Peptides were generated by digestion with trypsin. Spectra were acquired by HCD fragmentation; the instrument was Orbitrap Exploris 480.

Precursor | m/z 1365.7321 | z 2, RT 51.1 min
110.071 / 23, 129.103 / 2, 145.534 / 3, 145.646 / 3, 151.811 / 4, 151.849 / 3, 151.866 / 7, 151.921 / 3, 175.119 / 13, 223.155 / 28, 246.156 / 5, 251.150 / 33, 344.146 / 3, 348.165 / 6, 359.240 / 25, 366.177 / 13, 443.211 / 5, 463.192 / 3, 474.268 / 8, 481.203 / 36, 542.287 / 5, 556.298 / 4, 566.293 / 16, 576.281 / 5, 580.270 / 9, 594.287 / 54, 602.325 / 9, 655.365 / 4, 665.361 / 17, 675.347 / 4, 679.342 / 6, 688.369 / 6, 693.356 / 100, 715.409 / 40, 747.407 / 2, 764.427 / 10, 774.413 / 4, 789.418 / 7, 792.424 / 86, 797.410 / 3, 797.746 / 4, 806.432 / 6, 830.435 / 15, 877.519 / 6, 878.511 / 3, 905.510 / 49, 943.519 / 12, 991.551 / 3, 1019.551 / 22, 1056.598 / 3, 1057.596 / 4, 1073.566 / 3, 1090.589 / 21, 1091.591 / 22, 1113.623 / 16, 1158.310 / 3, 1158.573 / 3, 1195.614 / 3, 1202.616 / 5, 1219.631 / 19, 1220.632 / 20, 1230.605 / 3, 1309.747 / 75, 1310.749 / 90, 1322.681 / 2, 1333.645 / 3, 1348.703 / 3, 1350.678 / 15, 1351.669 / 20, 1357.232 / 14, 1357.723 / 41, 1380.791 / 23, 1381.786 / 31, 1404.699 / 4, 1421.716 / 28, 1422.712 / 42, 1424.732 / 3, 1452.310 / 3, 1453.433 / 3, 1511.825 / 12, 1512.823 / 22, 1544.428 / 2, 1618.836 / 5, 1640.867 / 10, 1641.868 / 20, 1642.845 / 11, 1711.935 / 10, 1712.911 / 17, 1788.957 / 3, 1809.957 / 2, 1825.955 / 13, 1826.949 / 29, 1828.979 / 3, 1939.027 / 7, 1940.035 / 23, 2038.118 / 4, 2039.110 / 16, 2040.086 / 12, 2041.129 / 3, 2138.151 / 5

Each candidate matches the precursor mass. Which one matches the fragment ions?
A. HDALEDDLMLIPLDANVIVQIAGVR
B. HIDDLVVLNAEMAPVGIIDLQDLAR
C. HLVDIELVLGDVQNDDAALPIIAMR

Candidate B: HIDDLVVLNAEMAPVGIIDLQDLAR.

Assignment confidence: almost certain, 99%
Ion assignments: [(110.07, "Imm-H"), (175.12, "y1"), (223.16, "a2"), (246.16, "y2"), (251.15, "b2"), (344.15, "int. IDD"), (348.17, "b3-H2O"), (359.24, "y3"), (366.18, "b3"), (443.21, "int. DDLV"), (463.19, "b4-H2O"), (474.27, "y4"), (481.20, "b4"), (566.29, "a5"), (576.28, "b5-H2O"), (594.29, "b5"), (602.33, "y5"), (665.36, "a6"), (675.35, "b6-H2O"), (693.36, "b6"), (715.41, "y6"), (747.41, "y14-H2O(2+)"), (764.43, "a7"), (774.41, "b7-H2O"), (792.42, "b7"), (830.44, "y7"), (877.52, "a8"), (905.51, "b8"), (943.52, "y8"), (991.55, "a9"), (1019.55, "b9"), (1056.60, "y9"), (1057.60, "y9 iso1"), (1073.57, "b10-NH3"), (1090.59, "b10"), (1091.59, "b10 iso1"), (1113.62, "y10"), (1219.63, "b11"), (1220.63, "b11 iso1"), (1309.75, "y12"), (1310.75, "y12 iso1"), (1322.68, "a12"), (1333.65, "b12-NH3"), (1350.68, "b12"), (1380.79, "y13"), (1381.79, "y13 iso1"), (1421.72, "b13"), (1422.71, "b13 iso1"), (1511.83, "y14"), (1512.82, "y14 iso1"), (1640.87, "y15"), (1825.96, "y17"), (1826.95, "y17 iso1"), (1939.03, "y18")]